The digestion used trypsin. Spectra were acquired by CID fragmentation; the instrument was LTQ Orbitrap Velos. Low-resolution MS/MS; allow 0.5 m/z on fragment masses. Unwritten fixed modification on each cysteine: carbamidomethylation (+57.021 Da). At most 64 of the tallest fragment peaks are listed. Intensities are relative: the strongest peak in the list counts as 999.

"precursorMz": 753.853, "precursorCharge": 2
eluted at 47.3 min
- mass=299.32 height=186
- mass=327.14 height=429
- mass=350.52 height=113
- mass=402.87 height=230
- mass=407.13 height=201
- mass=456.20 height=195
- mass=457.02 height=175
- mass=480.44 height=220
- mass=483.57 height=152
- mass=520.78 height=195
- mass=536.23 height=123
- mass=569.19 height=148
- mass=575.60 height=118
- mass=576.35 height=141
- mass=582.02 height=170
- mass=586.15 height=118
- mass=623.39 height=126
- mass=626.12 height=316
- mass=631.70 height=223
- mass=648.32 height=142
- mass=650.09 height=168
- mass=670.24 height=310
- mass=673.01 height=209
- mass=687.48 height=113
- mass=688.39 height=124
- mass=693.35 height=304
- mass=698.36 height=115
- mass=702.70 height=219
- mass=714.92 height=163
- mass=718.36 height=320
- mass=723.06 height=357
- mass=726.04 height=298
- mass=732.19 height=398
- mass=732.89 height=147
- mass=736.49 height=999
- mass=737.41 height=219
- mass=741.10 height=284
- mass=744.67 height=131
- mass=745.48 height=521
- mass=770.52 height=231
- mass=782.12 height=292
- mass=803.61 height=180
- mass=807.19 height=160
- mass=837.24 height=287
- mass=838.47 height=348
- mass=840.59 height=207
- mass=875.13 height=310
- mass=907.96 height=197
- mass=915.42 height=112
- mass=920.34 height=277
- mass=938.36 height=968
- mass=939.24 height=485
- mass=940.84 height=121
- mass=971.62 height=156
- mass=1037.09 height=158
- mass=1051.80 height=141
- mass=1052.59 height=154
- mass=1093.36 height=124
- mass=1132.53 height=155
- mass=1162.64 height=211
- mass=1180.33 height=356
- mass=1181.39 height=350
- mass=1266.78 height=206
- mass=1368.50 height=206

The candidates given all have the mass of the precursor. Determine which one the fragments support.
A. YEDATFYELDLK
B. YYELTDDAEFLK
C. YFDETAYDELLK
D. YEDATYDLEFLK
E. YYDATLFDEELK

Option B.

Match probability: 99%
Ion assignments:
407.13 y(3)
536.23 y(4)
837.24 y(7)
938.36 y(8)
1180.33 y(10)
327.14 b(2)
456.20 b(3)
569.19 b(4)
670.24 b(5)
920.34 y(8)-H2O
744.67 parent-H2O²⁺
939.24 y(8)+i